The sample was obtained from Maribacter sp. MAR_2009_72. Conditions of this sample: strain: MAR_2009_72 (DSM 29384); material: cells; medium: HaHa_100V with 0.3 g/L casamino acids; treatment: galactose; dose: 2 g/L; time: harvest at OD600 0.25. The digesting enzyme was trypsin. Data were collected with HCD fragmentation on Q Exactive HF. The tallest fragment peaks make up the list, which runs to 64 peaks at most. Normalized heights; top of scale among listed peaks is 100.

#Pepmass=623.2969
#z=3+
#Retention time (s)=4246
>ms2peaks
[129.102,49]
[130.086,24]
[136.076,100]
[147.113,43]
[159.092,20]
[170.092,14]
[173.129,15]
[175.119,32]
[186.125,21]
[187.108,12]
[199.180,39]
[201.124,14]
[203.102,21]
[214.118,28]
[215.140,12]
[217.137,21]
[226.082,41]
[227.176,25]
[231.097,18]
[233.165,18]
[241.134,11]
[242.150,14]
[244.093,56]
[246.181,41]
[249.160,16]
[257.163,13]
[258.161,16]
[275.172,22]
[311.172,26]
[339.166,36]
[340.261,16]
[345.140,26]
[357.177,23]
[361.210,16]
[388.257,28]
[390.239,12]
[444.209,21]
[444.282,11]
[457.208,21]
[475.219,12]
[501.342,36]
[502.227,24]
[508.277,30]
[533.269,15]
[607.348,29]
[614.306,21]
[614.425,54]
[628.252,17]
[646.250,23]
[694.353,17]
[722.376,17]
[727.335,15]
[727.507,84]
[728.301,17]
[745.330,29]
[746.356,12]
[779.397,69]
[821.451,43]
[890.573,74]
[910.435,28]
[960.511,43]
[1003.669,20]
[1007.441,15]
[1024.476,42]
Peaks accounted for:
mz,ion
147.11,y1
246.18,y2
361.21,y3
508.28,y4
607.35,y5
722.38,y6
779.40,y7
910.44,y8
1024.48,y9
231.10,b2
345.14,b3
444.21,b4
745.33,b7
129.10,y1-H2O
130.09,y1-NH3
1007.44,y9-NH3
628.25,b6-H2O
727.34,b7-H2O
728.30,b7-NH3
203.10,a2
Likeliest peptide: TENVSDVVNMGDVFDVK
Estimated confidence: very strong, 99%
Alternatives: n/a
Modified residues: none; Elemental formula: C79H126N20O30S; Calculated monoisotopic mass: 1866.8669 Da; Share of listed intensity explained: 32%; Bond coverage: 13 of 16; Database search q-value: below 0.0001; Protein match: Polyribonucleotide nucleotidyltransferase (pnp, A0A223V6Y4); Location: 669-685; Order taken from the database: T1-E2, S5-V7